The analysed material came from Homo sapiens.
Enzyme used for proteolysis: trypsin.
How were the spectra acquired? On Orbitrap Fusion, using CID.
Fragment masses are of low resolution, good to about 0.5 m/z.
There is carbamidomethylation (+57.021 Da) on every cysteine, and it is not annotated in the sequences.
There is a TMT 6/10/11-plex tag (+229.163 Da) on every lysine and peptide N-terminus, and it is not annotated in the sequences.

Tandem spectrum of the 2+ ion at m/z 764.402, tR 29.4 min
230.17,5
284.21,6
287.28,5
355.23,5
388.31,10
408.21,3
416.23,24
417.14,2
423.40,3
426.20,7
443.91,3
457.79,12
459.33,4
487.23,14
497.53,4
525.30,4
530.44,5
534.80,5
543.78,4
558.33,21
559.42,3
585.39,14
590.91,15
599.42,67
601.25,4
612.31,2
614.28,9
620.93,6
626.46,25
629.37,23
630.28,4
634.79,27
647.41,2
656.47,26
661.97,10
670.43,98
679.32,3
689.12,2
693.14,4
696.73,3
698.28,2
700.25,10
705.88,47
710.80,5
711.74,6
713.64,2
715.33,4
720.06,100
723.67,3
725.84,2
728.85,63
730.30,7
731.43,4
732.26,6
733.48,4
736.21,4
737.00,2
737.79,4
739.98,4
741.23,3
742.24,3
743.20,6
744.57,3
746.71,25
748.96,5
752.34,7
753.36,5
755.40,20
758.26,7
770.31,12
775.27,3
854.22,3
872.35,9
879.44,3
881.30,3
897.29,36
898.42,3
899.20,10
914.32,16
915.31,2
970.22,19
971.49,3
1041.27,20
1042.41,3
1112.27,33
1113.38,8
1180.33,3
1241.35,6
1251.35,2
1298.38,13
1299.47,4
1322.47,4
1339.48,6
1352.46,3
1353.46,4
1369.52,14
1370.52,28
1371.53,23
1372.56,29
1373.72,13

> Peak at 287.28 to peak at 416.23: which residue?
That is a gap of 128.95, so it matches glutamate (E) (residue mass 129.04).

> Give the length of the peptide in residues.
Length: 14 residues.

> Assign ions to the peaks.
614.28 y7, 770.31 y8, 899.20 y9, 970.22 y10, 1041.27 y11, 1112.27 y12, 287.28 b1, 416.23 b2, 487.23 b3, 558.33 b4, 629.37 b5, 758.26 b6, 914.32 b7, 457.79 b7²⁺, 599.42 b10²⁺, 634.79 b11²⁺, 1339.48 b12, 670.43 b12²⁺, 720.06 b13²⁺, 752.34 y8-H2O, 881.30 y9-H2O, 897.29 b7-NH3, 1322.47 b12-NH3, 388.31 a2, 459.33 a3, 601.25 a5, 730.30 a6, 755.40 precursor-H2O²⁺, 417.14 b2 M+1, 559.42 b4 M+1, 630.28 b5 M+1, 898.42 b7-NH3 M+1, 915.31 b7 M+1, 1042.41 y11 M+1, 1113.38 y12 M+1

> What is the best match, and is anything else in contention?
GEAAAERPGEAAVA 99%

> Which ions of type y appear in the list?
y7, y8, y9, y10, y11 and y12.

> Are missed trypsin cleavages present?
Missed sites: 0.